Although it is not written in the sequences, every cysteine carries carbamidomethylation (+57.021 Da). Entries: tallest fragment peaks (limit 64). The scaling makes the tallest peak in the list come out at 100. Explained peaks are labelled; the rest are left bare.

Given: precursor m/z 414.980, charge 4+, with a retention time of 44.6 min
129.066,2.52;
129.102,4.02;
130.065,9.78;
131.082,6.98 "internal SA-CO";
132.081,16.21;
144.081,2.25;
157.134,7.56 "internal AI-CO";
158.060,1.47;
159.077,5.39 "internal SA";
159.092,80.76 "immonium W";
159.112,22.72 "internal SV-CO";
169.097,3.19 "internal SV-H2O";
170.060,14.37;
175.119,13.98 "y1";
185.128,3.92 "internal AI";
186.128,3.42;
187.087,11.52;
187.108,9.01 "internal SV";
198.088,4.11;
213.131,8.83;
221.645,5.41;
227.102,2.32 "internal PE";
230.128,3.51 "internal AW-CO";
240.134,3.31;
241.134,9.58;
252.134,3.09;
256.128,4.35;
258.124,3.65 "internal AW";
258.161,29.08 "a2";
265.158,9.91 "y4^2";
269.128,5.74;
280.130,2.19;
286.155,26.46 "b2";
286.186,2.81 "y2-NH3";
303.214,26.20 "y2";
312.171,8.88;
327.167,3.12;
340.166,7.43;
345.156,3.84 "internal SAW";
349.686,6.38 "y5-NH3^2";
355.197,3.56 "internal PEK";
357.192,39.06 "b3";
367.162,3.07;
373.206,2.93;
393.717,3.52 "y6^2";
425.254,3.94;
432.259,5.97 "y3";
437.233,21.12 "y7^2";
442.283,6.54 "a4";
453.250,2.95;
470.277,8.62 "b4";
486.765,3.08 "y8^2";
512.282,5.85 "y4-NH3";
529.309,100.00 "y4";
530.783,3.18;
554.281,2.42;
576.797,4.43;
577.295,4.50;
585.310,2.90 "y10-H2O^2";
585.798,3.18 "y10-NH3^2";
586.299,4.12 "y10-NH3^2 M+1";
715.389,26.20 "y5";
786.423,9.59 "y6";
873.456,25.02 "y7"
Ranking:
1) WVAIQSVSAWPEKR - 0.90
Chemical formula: C77H117N21O20 | Theoretical neutral mass: 1655.8784 Da | Explained intensity: 77% | From protein: Cytosolic non-specific dipeptidase (CNDP2, Q96KP4) | Residues: 25-38 | Order not shown by the fragments: W1-V2, Q5-S6

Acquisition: Derived from Homo sapiens. Enzyme: trypsin. For these spectra the fragmentation method was HCD.